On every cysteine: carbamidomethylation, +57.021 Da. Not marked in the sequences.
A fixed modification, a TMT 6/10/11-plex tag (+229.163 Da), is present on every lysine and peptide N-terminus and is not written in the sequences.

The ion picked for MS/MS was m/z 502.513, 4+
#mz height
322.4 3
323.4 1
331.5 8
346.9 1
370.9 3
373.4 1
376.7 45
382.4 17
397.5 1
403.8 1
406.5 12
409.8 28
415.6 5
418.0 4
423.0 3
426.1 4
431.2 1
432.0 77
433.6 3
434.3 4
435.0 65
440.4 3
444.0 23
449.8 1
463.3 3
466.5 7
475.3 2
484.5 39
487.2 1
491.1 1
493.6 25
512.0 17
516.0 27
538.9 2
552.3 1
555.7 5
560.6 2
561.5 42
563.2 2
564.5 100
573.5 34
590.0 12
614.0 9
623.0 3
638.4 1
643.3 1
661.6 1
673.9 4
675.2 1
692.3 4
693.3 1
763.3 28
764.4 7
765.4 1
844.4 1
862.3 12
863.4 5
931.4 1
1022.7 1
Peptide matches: {"M[Oxidation]ADEAVCVGPAPTSK": 0.99}
Bond coverage: 9 of 14
Protein match: Propionyl-CoA carboxylase alpha chain, mitochondrial (PCCA, P05165)
Protein positions: 105-119
Organism: Homo sapiens
Residues the ladder does not order: M1-E4, P10-A11, S14-K15
Fragment annotation: 382.4: b5(2+), 444.0: y7(2+), 463.3: y2, 493.6: y8(2+), 512.0: b7(2+), 561.5: b8(2+), 564.5: y3, 573.5: y9(2+), 590.0: b9(2+), 614.0: y10-H2O(2+), 623.0: y10(2+), 673.9: b11(2+), 692.3: b4, 693.3: b4+i, 763.3: b5, 764.4: b5+i, 862.3: b6, 863.4: b6+i

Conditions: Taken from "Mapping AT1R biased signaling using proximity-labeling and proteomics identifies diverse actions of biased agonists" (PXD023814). Sample: Homo sapiens. Proteolytic enzyme: trypsin. Dissociation method: CID. The fragment scans are low resolution (about ±0.5 m/z).